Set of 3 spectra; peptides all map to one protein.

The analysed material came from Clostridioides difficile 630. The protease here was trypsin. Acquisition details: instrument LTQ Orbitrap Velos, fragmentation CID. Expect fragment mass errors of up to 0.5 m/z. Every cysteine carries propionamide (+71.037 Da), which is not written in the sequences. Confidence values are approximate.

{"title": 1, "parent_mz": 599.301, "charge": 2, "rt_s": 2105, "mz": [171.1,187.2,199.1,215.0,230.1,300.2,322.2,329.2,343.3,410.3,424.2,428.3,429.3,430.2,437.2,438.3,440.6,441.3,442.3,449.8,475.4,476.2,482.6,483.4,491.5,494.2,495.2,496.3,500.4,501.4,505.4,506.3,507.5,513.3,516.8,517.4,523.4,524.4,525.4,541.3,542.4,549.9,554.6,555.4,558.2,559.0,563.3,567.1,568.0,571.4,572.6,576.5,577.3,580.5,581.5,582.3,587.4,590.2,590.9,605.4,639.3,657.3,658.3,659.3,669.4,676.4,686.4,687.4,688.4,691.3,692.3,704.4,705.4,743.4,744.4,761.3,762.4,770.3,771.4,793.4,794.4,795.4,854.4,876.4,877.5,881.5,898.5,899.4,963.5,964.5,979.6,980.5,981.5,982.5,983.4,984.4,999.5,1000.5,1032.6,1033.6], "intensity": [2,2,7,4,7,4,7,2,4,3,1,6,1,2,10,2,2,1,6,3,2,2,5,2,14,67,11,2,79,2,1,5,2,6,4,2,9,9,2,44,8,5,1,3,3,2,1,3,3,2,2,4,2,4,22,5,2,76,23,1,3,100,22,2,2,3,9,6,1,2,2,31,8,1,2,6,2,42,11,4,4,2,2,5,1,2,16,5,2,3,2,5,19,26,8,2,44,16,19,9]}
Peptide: VVTQLYGDRM(ox) - 0.99
Ion assignments: a2 (171.1); b2 (199.1); b3 (300.2); y2 (322.2); y5^2 (329.2); b4-H2O (410.3); b4 (428.3); b4 isotope (429.3); y3 (437.2); y3 isotope (438.3); y4 (494.2); y4 isotope (495.2); y8^2 (500.4); a5 (513.3); b5-H2O (523.4); b5-NH3 (524.4); b5-NH3 isotope (525.4); b5 (541.3); b5 isotope (542.4); precursor-H2O^2 (590.2); y5-H2O (639.3); y5 (657.3); y5 isotope (658.3); a6 (676.4); b6-H2O (686.4); b6 (704.4); b6 isotope (705.4); b7 (761.3); b7 isotope (762.4); y6 (770.3); y6 isotope (771.4); b8 (876.4); b8 isotope (877.5); y7 (898.5); y7 isotope (899.4); y8-H2O (981.5); y8-NH3 (982.5); y8-NH3 isotope (983.4); y8 (999.5); y8 isotope (1000.5); b9 (1032.6); b9 isotope (1033.6)

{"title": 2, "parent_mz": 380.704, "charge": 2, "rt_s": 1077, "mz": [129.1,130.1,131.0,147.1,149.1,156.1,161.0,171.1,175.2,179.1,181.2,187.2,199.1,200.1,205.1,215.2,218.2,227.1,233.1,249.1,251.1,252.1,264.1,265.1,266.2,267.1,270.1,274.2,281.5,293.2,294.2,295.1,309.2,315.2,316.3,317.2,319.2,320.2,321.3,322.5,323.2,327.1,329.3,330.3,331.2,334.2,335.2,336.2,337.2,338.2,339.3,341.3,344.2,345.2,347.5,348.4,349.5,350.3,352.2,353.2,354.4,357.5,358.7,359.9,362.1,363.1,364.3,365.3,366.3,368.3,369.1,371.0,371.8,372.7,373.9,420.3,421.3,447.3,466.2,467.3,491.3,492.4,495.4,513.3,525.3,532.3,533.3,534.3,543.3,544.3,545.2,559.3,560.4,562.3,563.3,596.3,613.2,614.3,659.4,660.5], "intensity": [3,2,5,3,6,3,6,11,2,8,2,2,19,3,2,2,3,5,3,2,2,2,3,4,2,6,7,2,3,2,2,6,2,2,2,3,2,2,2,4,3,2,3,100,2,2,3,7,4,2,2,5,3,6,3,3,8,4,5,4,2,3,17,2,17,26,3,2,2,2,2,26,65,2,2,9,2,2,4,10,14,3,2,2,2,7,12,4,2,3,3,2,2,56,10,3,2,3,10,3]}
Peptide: TPAAAMAK - 0.99
Ion assignments: y1-H2O (129.1); y1 (147.1); a2 (171.1); b2 (199.1); y2 (218.2); b3-H2O (252.1); b3 (270.1); y7^2 (330.3); b4 (341.3); precursor-H2O^2 (371.8); y4 (420.3); y4 isotope (421.3); y5 (491.3); y5 isotope (492.4); y6 (562.3); y6 isotope (563.3); b7-H2O (596.3); b7 (614.3); y7 (659.4); y7 isotope (660.5)

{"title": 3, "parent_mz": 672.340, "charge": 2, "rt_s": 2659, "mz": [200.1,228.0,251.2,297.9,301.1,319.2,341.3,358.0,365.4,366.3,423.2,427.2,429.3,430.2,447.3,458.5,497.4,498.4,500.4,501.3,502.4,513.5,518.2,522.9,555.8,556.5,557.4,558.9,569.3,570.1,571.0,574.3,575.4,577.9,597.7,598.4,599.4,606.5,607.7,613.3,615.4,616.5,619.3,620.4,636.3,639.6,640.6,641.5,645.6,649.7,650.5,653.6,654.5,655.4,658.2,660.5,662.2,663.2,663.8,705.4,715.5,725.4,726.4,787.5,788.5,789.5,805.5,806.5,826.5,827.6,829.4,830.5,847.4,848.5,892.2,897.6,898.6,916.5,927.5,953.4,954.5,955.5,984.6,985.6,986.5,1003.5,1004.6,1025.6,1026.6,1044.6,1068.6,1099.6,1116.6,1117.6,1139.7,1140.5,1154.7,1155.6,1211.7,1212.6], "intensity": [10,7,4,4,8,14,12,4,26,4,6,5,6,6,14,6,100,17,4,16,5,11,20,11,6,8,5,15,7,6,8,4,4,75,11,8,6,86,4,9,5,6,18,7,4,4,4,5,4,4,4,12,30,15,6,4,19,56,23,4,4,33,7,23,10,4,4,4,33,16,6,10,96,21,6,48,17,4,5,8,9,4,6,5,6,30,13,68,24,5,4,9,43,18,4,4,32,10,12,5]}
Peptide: NILRPMTAQEGN - 0.99
Ion assignments: a2 (200.1); y3-H2O (301.1); y3 (319.2); b3 (341.3); y4-H2O (429.3); y4 (447.3); b4 (497.4); b4 isotope (498.4); b9^2 (513.5); y5 (518.2); y10^2 (558.9); b10^2 (577.9); b11^2 or y11-H2O^2 (606.5); y11^2 (615.4); y6 (619.3); y6 isotope (620.4); precursor-H2O^2 (663.2); b6 (725.4); b6 isotope (726.4); b7 (826.5); b7 isotope (827.6); y8-H2O (829.4); y8 (847.4); y8 isotope (848.5); b8 (897.6); b8 isotope (898.6); y9-NH3 (986.5); y9 (1003.5); y9 isotope (1004.6); b9 (1025.6); b9 isotope (1026.6); y10 (1116.6); y10 isotope (1117.6); b10 (1154.7); b10 isotope (1155.6); b11 (1211.7)

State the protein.
Pyruvate:ferredoxin oxidoreductase (pfo, Q183B6).

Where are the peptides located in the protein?
NILRPMTAQEGN (639-650), VVTQLYGDRM (826-835), TPAAAMAK (1016-1023).

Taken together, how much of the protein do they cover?
Residues covered: 30; residues in the protein: 1179; coverage: 3%.